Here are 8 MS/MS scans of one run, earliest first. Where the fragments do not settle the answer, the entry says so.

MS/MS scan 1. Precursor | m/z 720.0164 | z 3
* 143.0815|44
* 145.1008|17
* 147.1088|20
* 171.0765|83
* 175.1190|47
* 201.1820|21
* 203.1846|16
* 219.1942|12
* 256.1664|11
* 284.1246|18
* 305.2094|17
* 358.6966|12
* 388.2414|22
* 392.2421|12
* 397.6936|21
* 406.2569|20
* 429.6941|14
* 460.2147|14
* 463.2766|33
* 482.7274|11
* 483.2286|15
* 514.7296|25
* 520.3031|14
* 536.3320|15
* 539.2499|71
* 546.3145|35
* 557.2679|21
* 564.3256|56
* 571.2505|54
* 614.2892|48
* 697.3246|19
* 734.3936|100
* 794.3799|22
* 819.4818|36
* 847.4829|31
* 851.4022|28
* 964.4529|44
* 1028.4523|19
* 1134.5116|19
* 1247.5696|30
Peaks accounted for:
- 175.12: y1+
- 460.21: y4+
- 557.27: y5+
- 614.29: y6+
- 429.69: y8++
- 1028.45: y10+
- 514.73: y10++
- 571.25: y11++
- 406.26: b1+
- 463.28: b2+
- 564.33: b3+
- 734.39: b5+
- 847.48: b6+
- 539.25: y5-H2O+
- 697.32: y7-CH4SO+
- 794.38: y8-CH4SO+
- 397.69: y8-CH4SO++
- 851.40: y9-CH4SO+
- 964.45: y10-CH4SO+
- 482.73: y10-CH4SO++
- 1134.51: y12-CH4SO+
- 1247.57: y13-CH4SO+
- 546.31: b3-H2O+
- 536.33: a3+
- 819.48: a6+
- 143.08: int. P[Oxidation]G-CO
- 171.08: int. P[Oxidation]G
- 284.12: int. P[Oxidation]GP[Oxidation]
Candidates, best first: {"[iTRAQ8plex]-TGTP[Oxidation]GLP[Oxidation]GP[Oxidation]P[Oxidation]GPM[Oxidation]GPP[Oxidation]GDR": "low, 50%", "[iTRAQ8plex]-TGTP[Oxidation]GLP[Oxidation]GP[Oxidation]P[Oxidation]GP[Oxidation]MGPP[Oxidation]GDR": "very low, 25%"}
The doubt is over which residue is modified.

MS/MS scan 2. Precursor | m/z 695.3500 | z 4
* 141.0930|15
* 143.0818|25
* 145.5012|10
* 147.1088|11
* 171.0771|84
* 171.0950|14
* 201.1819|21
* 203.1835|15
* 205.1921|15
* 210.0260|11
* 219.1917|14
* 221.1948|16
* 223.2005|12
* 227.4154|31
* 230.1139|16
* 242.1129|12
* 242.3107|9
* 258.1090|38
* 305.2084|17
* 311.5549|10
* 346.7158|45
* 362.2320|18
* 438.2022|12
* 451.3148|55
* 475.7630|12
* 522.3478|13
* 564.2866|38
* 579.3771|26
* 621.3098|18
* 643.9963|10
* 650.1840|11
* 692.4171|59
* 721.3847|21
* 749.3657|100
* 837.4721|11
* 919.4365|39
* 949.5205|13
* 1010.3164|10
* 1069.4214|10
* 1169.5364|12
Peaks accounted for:
- 451.31: y1+
- 522.35: y2+
- 579.38: y3+
- 692.42: y4+
- 346.72: y4++
- 949.52: y7+
- 362.23: b1+
- 564.29: b3+
- 621.31: b4+
- 749.37: b5+
- 919.44: b7+
- 1169.54: b10-NH3+
- 143.08: int. P[Oxidation]G-CO
- 171.08: int. P[Oxidation]G
- 230.11: int. GTA
- 242.11: int. QP[Oxidation]
- 258.11: int. P[Oxidation]GS
- 305.21: cleaved tag
Candidates, best first: {"[iTRAQ8plex]-GSDGQP[Oxidation]GPP[Oxidation]GPP[Oxidation]GTAGFP[Oxidation]GSP[Oxidation]GAK[iTRAQ8plex]": "very low, 30%"}

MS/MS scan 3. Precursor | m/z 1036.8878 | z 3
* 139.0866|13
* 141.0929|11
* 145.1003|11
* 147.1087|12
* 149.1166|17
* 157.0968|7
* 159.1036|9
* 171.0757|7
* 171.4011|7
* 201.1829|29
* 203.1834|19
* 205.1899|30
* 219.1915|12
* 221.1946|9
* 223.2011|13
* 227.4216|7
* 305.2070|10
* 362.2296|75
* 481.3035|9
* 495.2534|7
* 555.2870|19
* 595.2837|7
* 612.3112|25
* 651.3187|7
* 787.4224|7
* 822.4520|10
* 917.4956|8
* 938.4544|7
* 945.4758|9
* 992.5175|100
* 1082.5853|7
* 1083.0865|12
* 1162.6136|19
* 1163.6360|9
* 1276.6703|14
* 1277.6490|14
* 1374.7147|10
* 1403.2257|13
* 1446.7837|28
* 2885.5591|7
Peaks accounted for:
- 555.29: y5+
- 612.31: y6+
- 822.45: y8+
- 992.52: y10+
- 1162.61: y12+
- 1276.67: y13+
- 1446.78: y15+
- 1082.59: y19++
- 362.23: b1+
- 787.42: b6+
- 945.48: b8+
- 595.28: y6-NH3+
- 917.50: a8+
- 171.08: int. P[Oxidation]G
- 1083.09: y19++ M+1
Candidates, best first: {"[iTRAQ8plex]-GPP[Oxidation]GSAGTP[Oxidation]GK[iTRAQ8plex]DGLNGLP[Oxidation]GPIGP[Oxidation]P[Oxidation]GPR": "very low, 20%", "[iTRAQ8plex]-GPP[Oxidation]GSAGTP[Oxidation]GK[iTRAQ8plex]DGLNGLP[Oxidation]GPIGPP[Oxidation]GP[Oxidation]R": "very low, 20%"}
The doubt is over which residue is modified.

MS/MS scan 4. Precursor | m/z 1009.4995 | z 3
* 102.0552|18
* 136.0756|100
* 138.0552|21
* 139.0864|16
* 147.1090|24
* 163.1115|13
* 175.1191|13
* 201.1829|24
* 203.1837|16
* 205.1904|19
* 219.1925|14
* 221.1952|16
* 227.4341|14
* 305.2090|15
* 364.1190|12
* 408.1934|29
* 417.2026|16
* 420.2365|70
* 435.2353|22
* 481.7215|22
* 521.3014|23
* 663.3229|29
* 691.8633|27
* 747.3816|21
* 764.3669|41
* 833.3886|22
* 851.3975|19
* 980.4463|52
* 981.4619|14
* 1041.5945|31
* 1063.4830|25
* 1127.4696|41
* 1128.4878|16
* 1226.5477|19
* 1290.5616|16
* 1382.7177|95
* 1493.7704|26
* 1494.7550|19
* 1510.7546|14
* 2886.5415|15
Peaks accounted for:
- 175.12: y1+
- 435.24: y3+
- 1041.59: y6+
- 521.30: y6++
- 1382.72: y9+
- 691.86: y9++
- 1510.75: y10+
- 420.24: b1+
- 663.32: b4+
- 764.37: b5+
- 851.40: b6+
- 980.45: b7+
- 1127.47: b8+
- 1290.56: b9+
- 1493.77: y10-NH3+
- 747.38: y10-NH3++
- 833.39: b6-H2O+
- 1063.48: b8-CH4SO+
- 1226.55: b9-CH4SO+
- 364.12: int. SEM[Oxidation]
- 102.06: imm(E)
- 136.08: imm(Y)
- 305.21: cleaved tag
Candidates, best first: {"[iTRAQ8plex]-N[Deamidated]GGETSEM[Oxidation]YLIQPEDSSK[iTRAQ8plex]PYR": "high, 99%"}

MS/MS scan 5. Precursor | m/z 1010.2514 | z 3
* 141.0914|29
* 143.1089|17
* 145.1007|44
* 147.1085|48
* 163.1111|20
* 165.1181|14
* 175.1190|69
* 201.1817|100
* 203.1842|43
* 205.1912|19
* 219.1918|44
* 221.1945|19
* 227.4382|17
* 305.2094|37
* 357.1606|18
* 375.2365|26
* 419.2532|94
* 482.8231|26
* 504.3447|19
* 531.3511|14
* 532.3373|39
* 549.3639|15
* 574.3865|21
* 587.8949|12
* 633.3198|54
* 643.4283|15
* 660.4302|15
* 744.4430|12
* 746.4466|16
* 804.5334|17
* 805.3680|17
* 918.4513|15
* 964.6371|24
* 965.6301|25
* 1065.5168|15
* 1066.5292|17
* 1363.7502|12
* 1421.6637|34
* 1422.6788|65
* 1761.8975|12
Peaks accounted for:
- 175.12: y1+
- 375.24: y3+
- 633.32: y5+
- 805.37: y7+
- 918.45: y8+
- 1065.52: y9+
- 1421.66: y12+
- 419.25: b1+
- 532.34: b2+
- 964.64: b3+
- 482.82: b3++
- 531.35: b4++
- 587.89: b5++
- 504.34: a2+
- 357.16: int. PMQ
- 1066.53: y9+ M+1
- 1422.68: y12+ M+1
Candidates, best first: {"[iTRAQ8plex]-NLK[iTRAQ8plex]PIK[iTRAQ8plex]PMQFLGDEETVR selected as M+1": "fairly high, 90%"}

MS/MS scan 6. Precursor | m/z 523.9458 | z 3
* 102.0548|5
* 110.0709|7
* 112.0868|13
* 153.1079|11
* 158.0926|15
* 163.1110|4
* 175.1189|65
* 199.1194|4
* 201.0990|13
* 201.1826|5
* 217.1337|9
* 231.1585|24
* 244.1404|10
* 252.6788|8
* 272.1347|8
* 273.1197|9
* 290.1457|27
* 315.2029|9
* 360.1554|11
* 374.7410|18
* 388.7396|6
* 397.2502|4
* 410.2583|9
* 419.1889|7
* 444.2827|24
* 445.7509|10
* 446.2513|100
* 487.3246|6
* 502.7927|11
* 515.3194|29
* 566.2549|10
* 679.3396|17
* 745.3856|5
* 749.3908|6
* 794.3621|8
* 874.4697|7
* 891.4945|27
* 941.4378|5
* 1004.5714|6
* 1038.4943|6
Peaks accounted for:
- 175.12: y1+
- 290.15: y2+
- 419.19: y3+
- 566.25: y4+
- 679.34: y5+
- 794.36: y6+
- 941.44: y7+
- 1038.49: y8+
- 231.16: b1++
- 315.20: b3++
- 388.74: b4++
- 891.49: b5+
- 446.25: b5++
- 1004.57: b6+
- 502.79: b6++
- 158.09: y1-NH3+
- 272.13: y2-H2O+
- 273.12: y2-NH3+
- 515.32: b2-NH3+
- 874.47: b5-NH3+
- 360.16: int. PFD
- 102.05: imm(E)
- 112.09: imm(R-NH3)
Candidates, best first: {"[iTRAQ8plex]-RAPFDLFEN[Deamidated]R": "high, 99%"}

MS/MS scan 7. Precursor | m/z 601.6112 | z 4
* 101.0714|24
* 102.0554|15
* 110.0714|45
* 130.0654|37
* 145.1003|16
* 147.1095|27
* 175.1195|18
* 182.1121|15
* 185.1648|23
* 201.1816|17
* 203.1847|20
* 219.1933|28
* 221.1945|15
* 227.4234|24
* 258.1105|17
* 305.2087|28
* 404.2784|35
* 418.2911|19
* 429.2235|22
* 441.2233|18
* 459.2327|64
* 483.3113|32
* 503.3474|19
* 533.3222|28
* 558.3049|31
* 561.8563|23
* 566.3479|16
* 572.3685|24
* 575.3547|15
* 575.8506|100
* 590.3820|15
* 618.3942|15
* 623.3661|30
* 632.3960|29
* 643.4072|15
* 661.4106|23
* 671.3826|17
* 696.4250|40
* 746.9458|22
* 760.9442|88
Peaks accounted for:
- 175.12: y1+
- 459.23: y5+
- 558.30: y6+
- 671.38: y7+
- 418.29: b1+
- 533.32: b2+
- 483.31: b3++
- 575.85: b5++
- 632.40: b6++
- 696.43: b7++
- 760.94: b8++
- 441.22: y5-H2O+
- 101.07: imm(Q)
- 102.06: imm(E)
Candidates, best first: {"[iTRAQ8plex]-LDK[iTRAQ8plex]GQIQEIVLVGGST[Dehydrated]R": "low, 50%", "[iTRAQ8plex]-LDK[iTRAQ8plex]GQIQEIVLVGGS[Dehydrated]TR": "very low, 35%"}
The doubt is over which residue is modified.

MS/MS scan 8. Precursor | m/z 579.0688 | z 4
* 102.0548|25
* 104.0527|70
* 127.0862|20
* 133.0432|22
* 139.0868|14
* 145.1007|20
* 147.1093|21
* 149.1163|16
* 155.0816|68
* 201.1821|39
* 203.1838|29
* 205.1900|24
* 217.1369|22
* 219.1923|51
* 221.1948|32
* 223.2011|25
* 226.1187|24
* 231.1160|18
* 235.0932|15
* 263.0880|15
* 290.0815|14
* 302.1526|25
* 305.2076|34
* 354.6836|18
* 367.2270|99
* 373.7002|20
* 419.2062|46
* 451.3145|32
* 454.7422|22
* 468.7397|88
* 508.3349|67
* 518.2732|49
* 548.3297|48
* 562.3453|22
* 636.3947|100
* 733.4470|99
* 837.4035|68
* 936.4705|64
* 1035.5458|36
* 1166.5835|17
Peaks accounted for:
- 451.31: y1+
- 508.33: y2+
- 636.39: y4+
- 733.45: y5+
- 367.23: y5++
- 548.33: b2+
- 354.68: b3++
- 837.40: b4+
- 419.21: b4++
- 936.47: b5+
- 468.74: b5++
- 1035.55: b6+
- 518.27: b6++
- 1166.58: b7+
- 562.35: y3-NH3+
- 127.09: int. PG-CO
- 155.08: int. PG
- 226.12: int. PGA
- 231.12: int. VM
- 235.09: int. MM-CO
- 263.09: int. MM
- 290.08: int. C[Carbamidomethyl]E
- 302.15: int. MIG
- 102.05: imm(E)
- 104.05: imm(M)
- 133.04: imm(C(cam))
Candidates, best first: {"K[iTRAQ8plex]DC[Carbamidomethyl]EVVMMIGLPGAGK[iTRAQ8plex]": "fairly high, 95%"}

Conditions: The sample was sourced from Capra hircus. Experimental condition: strain: Anhui white goat; material: ovary; itraq mix: prepubertal and pubertal ovaries. The peptides come from proteins digested with trypsin. Spectra from Q Exactive HF.